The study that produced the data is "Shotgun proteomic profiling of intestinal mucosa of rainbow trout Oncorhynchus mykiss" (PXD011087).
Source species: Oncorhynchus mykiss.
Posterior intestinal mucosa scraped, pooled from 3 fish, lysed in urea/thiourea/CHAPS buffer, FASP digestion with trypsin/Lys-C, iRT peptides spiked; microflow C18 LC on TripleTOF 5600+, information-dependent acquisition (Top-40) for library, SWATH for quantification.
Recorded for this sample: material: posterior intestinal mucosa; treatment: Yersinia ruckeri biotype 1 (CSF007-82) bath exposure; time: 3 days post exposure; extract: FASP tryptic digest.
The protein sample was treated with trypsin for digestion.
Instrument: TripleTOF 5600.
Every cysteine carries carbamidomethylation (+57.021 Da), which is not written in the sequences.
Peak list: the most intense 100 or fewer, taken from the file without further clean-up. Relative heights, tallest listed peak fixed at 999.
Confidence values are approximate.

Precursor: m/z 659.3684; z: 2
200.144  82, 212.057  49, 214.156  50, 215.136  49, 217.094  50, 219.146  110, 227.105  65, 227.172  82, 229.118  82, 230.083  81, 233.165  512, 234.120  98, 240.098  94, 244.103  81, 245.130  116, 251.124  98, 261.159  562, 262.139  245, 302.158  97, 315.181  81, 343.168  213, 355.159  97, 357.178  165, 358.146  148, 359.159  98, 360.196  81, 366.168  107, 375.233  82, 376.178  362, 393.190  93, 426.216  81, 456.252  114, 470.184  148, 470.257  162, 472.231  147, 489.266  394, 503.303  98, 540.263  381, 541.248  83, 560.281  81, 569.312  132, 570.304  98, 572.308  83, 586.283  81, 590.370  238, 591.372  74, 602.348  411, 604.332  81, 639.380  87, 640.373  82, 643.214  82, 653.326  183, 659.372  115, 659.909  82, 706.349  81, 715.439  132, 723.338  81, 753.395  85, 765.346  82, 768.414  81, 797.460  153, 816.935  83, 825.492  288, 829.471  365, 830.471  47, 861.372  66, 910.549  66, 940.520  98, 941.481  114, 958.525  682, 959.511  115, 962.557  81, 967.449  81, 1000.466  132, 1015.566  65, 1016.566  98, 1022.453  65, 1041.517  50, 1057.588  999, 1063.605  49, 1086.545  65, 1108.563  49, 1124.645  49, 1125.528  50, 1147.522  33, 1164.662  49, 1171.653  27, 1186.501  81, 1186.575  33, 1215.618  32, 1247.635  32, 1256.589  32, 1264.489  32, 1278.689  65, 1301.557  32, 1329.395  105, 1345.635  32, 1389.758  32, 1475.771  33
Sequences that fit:
  FLVENILLNDK, probability 90%
Modified residues: none; Chemical formula: C61H100N14O18; Monoisotopic mass: 1316.7340 Da; Stretches of unproven order: F1-L2
Identified fragments: {"262.139": "y2", "376.178": "y3", "602.348": "y5", "715.439": "y6", "958.525": "y8", "1057.588": "y9", "261.159": "b2", "489.266": "b4", "829.471": "b7", "1171.653": "b10", "359.159": "y3-NH3", "472.231": "y4-NH3", "940.520": "y8-H2O", "941.481": "y8-NH3", "586.283": "b5-NH3", "233.165": "a2", "659.372": "prec 2+", "227.172": "internal-IL", "229.118": "internal-VE", "357.178": "internal-ENI", "470.257": "internal-ENIL", "830.471": "b7 13C"}